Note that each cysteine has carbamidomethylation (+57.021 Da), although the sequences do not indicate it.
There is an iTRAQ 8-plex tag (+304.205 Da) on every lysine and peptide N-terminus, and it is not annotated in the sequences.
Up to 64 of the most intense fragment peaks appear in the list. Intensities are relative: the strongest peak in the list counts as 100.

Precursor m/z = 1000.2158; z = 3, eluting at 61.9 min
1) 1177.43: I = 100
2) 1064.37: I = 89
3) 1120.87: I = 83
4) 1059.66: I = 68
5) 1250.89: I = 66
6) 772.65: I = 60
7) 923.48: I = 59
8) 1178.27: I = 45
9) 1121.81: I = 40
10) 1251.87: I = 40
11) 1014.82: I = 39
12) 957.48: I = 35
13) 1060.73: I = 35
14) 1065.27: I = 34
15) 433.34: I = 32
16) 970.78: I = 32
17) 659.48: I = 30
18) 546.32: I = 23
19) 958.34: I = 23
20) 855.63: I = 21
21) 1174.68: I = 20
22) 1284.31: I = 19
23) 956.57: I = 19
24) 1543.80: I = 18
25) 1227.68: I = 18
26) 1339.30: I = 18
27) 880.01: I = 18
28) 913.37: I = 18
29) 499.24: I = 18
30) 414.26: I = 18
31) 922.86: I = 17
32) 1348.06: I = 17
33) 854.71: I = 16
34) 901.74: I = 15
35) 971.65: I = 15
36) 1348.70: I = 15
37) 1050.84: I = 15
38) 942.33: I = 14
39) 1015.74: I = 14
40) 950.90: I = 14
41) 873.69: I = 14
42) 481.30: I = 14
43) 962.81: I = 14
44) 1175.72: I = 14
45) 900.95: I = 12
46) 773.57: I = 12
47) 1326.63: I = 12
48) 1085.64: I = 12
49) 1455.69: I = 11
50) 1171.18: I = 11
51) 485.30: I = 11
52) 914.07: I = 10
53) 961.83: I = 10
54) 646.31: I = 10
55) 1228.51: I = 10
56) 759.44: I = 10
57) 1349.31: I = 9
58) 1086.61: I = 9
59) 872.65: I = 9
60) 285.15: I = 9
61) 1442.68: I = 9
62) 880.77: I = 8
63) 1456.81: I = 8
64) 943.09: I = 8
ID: QLLLTADDRVNPCIGGVILFHETL 99%
Molecular formula: C127[13C]7H220N35[15N]O39S; Precursor error: -0.3 ppm; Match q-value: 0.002; Specificity: one end was not made by the enzyme; Residues whose order the peaks leave open: L4-T5, A6-D7, R9-N11, P12-C13, E22-T23
Fragment ions:
b(19)++ 1177.43
b(17)++ 1064.37
b(18)++ 1120.87
b(7) 1059.66
b(20)++ 1250.89
b(11)++ or b(4) 772.65
b(16)++ 1014.82
b(14)++ 957.48
b(7) 13C 1060.73
b(1) 433.34
y(17)++ 970.78
b(3) 659.48
b(2) 546.32
b(5)-H2O 855.63
b(8) 1174.68
b(23)+++ 956.57
b(11) 1543.80
b(21)+++ 880.01
y(16)++ 913.37
y(4) 499.24
b(5) 873.69
y(4)-H2O 481.30
b(8) 13C 1175.72
b(13)++ 900.95
y(10) 1085.64
y(13) 1455.69
y(5) 646.31
y(6) 759.44
y(10) 13C 1086.61
y(7) 872.65
y(13) 13C 1456.81

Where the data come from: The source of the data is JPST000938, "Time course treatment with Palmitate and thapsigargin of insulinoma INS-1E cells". The analysed material came from Rattus rattus. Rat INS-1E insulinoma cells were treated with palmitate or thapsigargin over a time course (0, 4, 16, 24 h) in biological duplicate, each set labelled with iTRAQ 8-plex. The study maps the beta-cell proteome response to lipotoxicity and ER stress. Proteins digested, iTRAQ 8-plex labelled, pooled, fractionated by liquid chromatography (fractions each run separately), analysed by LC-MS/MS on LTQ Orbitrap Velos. Conditions of this sample: material: INS-1E insulinoma cells; strain: INS-1E. The proteins had been digested by trypsin. Acquisition details: instrument LTQ Orbitrap Velos, fragmentation CID. Fragments were measured at unit resolution, so match them within 0.5 m/z.